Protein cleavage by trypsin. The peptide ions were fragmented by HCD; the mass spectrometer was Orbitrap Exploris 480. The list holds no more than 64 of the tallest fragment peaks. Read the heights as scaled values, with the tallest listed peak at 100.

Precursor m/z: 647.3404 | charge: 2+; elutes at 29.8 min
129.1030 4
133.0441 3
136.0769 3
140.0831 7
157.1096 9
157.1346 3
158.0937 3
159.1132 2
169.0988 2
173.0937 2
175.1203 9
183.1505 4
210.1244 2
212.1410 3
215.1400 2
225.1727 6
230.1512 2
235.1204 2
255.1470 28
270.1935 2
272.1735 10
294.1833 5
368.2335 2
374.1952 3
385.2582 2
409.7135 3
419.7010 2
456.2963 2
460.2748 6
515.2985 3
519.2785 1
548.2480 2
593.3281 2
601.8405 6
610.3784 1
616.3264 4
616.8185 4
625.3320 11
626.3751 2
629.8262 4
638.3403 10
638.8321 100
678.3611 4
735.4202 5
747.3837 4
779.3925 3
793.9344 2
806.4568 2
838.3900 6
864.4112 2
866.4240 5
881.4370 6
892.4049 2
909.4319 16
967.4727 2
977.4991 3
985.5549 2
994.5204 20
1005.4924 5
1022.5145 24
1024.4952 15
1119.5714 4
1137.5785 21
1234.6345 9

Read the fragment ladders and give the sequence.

Precursor: m/z 647.3404; charge: 2+; neutral mass: 1292.666 Da.

y series, reading in from the C-terminus, initial value water plus a proton (19.018):
y1 175.1203: +156.1025 = R
y2 272.1735: +97.0532 = P
y3 385.2582: +113.0847 = L/I
y4 456.2963: +71.0381 = A
y5 616.3264: +160.0301 = C(+57.02)
y6 779.3925: +163.0661 = Y
y7 866.4240: +87.0315 = S
y8 967.4727: +101.0487 = T
y9 1024.4952: +57.0225 = G
y10 1137.5785: +113.0833 = L/I
The last y ion falls 156.10 short of MH+, which corresponds to R

b series | from N-terminus | start H+ (1.007):
b2 270.1935: +269.1862 = perhaps L/I + R (order unknown)
b 515.2985: +245.1050 = unidentified residues
b 678.3611: +163.0626 = Y
b 838.3900: +160.0289 = C(+57.02)
b 909.4319: +71.0419 = A
b 1022.5145: +113.0826 = L/I
b 1119.5714: +97.0569 = P
Delta (MH+ - H2O - last b): 156.09 = R

Matched to RLGTSYC(+57.02)ALPR, 1292.666 Da calc. Caveat: nothing in these steps tells L from I.

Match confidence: almost certain
Peaks accounted for: y1 = 175.12 | y2 = 272.17 | y3 = 385.26 | y4 = 456.30 | y5 = 616.33 | y6 = 779.39 | y7 = 866.42 | y8 = 967.47 | y9 = 1024.50 | y10 = 1137.58 | b2 = 270.19 | b5 = 515.30 | b6 = 678.36 | b7 = 838.39 | b7++ = 419.70 | b8 = 909.43 | b9 = 1022.51 | b10 = 1119.57 | y1-H2O = 157.11 | y1-NH3 = 158.09 | y2-NH3 = 255.15 | y3-NH3 = 368.23 | b8-NH3 = 892.40 | b9-NH3 = 1005.49 | a8 = 881.44 | a9 = 994.52 | precursor-H2O++ = 638.34 | precursor-NH3++ = 638.83 | imm C(cam) = 133.04 | imm Y = 136.08